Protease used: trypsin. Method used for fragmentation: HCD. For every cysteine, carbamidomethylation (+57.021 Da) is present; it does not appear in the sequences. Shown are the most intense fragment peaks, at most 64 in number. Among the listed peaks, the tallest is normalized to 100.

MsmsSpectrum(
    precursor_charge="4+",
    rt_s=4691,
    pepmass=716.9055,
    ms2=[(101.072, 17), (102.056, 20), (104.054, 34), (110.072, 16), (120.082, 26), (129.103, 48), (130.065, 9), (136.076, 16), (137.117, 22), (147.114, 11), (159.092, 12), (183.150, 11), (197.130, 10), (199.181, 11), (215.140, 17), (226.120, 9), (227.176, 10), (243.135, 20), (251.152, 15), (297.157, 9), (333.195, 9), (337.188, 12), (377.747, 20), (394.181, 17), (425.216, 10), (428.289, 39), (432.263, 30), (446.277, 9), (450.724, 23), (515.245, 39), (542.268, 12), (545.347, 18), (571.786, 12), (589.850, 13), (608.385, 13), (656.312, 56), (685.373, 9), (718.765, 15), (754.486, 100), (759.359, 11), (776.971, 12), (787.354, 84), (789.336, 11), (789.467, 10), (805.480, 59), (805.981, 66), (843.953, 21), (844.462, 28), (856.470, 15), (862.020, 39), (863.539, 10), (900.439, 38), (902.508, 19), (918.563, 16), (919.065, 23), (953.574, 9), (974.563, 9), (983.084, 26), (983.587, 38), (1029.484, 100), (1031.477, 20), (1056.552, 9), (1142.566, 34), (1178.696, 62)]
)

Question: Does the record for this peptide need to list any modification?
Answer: No.

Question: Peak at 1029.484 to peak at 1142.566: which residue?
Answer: gap=113.082; residue=leucine or isoleucine (L/I); residue mass=113.084

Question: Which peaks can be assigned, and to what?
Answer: 147.11 (y1 +K), 428.29 (y4 +PAL), 754.49 (y7 +PTK), 377.75 (y7^2), 953.57 (y9 +AQ), 1178.70 (y11 +PQ), 589.85 (y11^2), 776.97 (y14^2 +FKV), 805.48 (y15^2 +G), 862.02 (y16^2 +L), 918.56 (y17^2 +I), 983.08 (y18^2 +E), 542.27 (b5), 656.31 (b6 +N), 787.35 (b7 +M), 394.18 (b7^2), 900.44 (b8 +L), 450.72 (b8^2), 1029.48 (b9 +E), 515.25 (b9^2), 1142.57 (b10 +I), 571.79 (b10^2), 843.95 (b15^2), 129.10 (y1-H2O), 974.56 (y18-NH3^2), 759.36 (a7), 197.13 (int VP), 199.18 (int IL-CO), 215.14 (int LE-CO), 226.12 (int PQ), 227.18 (int IL), 243.14 (int LE), 297.16 (int PQA), 333.20 (int GFK), 425.22 (int PQAQ), 432.26 (int GFKV), 446.28 (int LGFK), 101.07 (imm. Q), 102.06 (imm. E), 104.05 (imm. M), 120.08 (imm. F), 805.98 (y15^2+i), 844.46 (b15^2+i), 919.07 (y17^2+i), 983.59 (y18^2+i)

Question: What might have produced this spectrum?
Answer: RNAAENMLEILGFKVPQAQPTKPALK
Assignment confidence: 99%
Could also be: none found

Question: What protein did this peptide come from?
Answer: Double-stranded RNA-binding protein Staufen homolog 1 (STAU1, O95793), residues 342 to 367.

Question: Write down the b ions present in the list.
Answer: b5, b6, b7, b8, b9, b10 and b15.

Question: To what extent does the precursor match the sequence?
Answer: With a calculated m/z of 716.9008, the error comes to +6.5 ppm.